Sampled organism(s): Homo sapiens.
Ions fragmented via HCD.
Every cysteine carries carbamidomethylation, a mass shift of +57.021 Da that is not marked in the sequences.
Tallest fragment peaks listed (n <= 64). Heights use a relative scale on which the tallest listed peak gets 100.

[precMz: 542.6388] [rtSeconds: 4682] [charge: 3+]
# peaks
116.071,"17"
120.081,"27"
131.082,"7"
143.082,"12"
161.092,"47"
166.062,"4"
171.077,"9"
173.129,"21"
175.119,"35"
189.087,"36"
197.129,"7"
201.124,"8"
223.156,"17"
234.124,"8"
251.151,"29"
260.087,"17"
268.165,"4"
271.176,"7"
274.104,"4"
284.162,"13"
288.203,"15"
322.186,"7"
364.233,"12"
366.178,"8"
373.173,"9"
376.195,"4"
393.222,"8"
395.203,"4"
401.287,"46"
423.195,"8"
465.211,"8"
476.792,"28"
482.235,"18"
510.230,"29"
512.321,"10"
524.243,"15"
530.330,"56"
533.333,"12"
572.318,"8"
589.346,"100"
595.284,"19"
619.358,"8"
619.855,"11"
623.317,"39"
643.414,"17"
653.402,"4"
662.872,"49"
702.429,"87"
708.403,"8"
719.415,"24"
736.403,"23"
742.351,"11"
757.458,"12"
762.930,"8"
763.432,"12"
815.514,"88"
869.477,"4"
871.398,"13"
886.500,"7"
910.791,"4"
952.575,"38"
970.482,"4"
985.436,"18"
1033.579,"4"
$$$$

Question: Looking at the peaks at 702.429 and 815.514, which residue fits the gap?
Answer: A difference of 113.085 is observed; it matches leucine or isoleucine (L/I), residue mass 113.084.

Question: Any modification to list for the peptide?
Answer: None to report.

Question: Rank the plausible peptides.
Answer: TSISGDLHILPVAFR (99%)

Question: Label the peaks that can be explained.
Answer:
120.081 → imm(F)
161.092 → a2+
171.077 → b2-H2O+
173.129 → int SI-CO
175.119 → y1+
189.087 → b2+
197.129 → int PV
201.124 → int SI
223.156 → int LH-CO
251.151 → int LH
260.087 → int SGD
268.165 → int PVA
284.162 → b3-H2O+
322.186 → y2+
364.233 → int LHI
366.178 → int DLH
373.173 → int ISGD
376.195 → y3-NH3+
393.222 → y3+
476.792 → y8++
533.333 → y9++
572.318 → y5-NH3+
589.346 → y5+
619.358 → y11++
619.855 → y11++ 13C
662.872 → y12++
702.429 → y6+
719.415 → y13++
762.930 → y14++
763.432 → y14++ 13C
815.514 → y7+
952.575 → y8+